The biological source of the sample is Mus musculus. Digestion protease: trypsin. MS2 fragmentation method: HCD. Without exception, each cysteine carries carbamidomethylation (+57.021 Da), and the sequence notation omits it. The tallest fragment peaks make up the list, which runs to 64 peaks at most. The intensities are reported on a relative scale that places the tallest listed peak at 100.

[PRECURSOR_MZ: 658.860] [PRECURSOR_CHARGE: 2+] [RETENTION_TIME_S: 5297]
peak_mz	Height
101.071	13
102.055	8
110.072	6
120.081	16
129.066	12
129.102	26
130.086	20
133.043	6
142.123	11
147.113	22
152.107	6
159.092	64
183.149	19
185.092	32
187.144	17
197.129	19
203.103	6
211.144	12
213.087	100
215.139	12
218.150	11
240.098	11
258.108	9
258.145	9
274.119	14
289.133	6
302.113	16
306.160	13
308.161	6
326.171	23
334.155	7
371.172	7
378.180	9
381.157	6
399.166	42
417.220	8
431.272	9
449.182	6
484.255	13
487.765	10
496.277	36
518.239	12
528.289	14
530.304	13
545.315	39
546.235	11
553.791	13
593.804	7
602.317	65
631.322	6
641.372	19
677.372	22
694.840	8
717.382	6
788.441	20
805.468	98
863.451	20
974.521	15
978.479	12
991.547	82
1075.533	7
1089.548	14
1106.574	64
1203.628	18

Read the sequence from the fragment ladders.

Precursor m/z 658.860 at 2+ works out to 1315.705 Da neutral mass.

y ions: C-terminus first, starting mass water plus a proton (19.018):
y1 147.113: +128.095 = K
y3 431.272: +284.159 = possibly Q + R
y4 545.315: +114.043 = N
y6 805.468: +260.153 = possibly F + L/I
y7 991.547: +186.079 = W
y8 1106.574: +115.027 = D
y9 1203.628: +97.054 = P
Mass difference, last y ion to MH+: 113.08 = L/I

b fragments, read from the N-terminus, starting with one proton (1.007):
b2 211.144: +210.137 = possibly L/I + P
b3 326.171: +115.027 = D

Reading, N- to C-terminus: LPDW[260.153]N[284.159]K (unresolved stretches are given as masses). Read L as L or I.

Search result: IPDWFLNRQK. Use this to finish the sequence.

260.153: FL, 260.152 by calculation
284.159: RQ, 284.160 by calculation
Calculated mass 1315.704 Da; observed 1315.705 Da.

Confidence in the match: 0.99
Assigned peaks:
213.087,internal-PD
805.468,y6
991.547,y7
602.317,y9++
1106.574,y8
159.092,imm(W)
399.166,internal-PDW
545.315,y4
496.277,y7++
185.092,internal-PD-CO
129.102,y1-H2O
326.171,b3
147.113,y1
130.086,y1-NH3
788.441,y6-NH3
183.149,a2
641.372,y5-NH3
1203.628,y9
302.113,internal-DW
120.081,imm(F)
974.521,y7-NH3
1089.548,y8-NH3
274.119,internal-DW-CO
528.289,y4-NH3
101.071,imm(Q)
306.160,internal-WF-CO
553.791,y8++
211.144,b2
546.235,internal-PDWF
487.765,y7-NH3++
431.272,y3
258.145,y2-NH3
593.804,y9-NH3++
334.155,internal-WF
449.182,internal-DWF
308.161,b3-H2O